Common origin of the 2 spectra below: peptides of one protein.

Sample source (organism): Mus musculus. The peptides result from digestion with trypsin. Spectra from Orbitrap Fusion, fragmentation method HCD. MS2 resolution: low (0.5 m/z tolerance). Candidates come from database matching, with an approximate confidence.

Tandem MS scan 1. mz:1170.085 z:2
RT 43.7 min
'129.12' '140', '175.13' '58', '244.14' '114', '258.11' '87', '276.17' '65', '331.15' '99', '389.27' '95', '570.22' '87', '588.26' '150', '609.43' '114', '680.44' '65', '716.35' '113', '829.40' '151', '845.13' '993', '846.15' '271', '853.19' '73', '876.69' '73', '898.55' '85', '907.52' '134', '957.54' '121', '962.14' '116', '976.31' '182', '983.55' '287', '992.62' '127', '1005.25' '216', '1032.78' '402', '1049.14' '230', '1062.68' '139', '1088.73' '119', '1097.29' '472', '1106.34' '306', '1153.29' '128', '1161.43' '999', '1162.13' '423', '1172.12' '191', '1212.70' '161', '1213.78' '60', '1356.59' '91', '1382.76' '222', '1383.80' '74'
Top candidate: SNEKEQLQGLNDRFAGYIEK
Posterior probability: 99%
Peak labels:
| m/z | ion |
|---|---|
| 129.12 | y1-H2O |
| 258.11 | y2-H2O |
| 276.17 | y2 |
| 331.15 | b3 |
| 389.27 | y3 |
| 570.22 | b5-H2O |
| 588.26 | b5 |
| 609.43 | y5 |
| 680.44 | y6 |
| 716.35 | b6 |
| 829.40 | b7 |
| 876.69 | y15 2+ |
| 957.54 | b8 |
| 976.31 | b17 2+ |
| 983.55 | y8 |
| 1005.25 | y17 2+ |
| 1032.78 | b18 2+ |
| 1097.29 | b19 2+ |
| 1161.43 | precursor-H2O 2+ |
| 1212.70 | y10 |
| 1213.78 | y10 M+1 |
| 1356.59 | b12 |
| 1382.76 | y12 |
| 1383.80 | y12 M+1 |

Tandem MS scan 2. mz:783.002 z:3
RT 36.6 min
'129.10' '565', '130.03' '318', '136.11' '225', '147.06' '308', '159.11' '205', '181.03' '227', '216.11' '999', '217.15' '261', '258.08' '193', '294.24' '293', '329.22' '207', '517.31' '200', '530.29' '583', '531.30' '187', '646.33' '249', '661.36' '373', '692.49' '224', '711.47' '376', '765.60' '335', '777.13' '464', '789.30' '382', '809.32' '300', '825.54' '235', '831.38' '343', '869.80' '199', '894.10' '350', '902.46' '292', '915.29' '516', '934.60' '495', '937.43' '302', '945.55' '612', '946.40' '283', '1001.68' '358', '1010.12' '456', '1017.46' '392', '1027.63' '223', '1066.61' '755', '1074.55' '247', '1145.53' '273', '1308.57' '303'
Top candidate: SQLECHSDQNMHQAEEWFK
Posterior probability: 99%
Peak labels:
| m/z | ion |
|---|---|
| 129.10 | y1-H2O |
| 147.06 | y1 |
| 159.11 | Imm-W |
| 216.11 | b2 |
| 294.24 | y2 |
| 329.22 | b3 |
| 711.47 | y17 3+ |
| 777.13 | precursor-H2O 3+ |
| 809.32 | y6 |
| 825.54 | y13 2+ |
| 869.80 | b15 2+ |
| 894.10 | y14 2+ |
| 934.60 | b16 2+ |
| 937.43 | y7 |
| 945.55 | y15 2+ |
| 1010.12 | y16 2+ |
| 1027.63 | b17 2+ |
| 1066.61 | y17 2+ |
| 1074.55 | y8 |

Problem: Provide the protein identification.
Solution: Neurofilament medium polypeptide (Nefm, P08553).

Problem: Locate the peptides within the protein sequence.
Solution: SNEKEQLQGLNDRFAGYIEK (97-116), SQLECHSDQNMHQAEEWFK (273-291).

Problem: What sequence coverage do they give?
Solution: 39 of 848 residues; coverage 5%.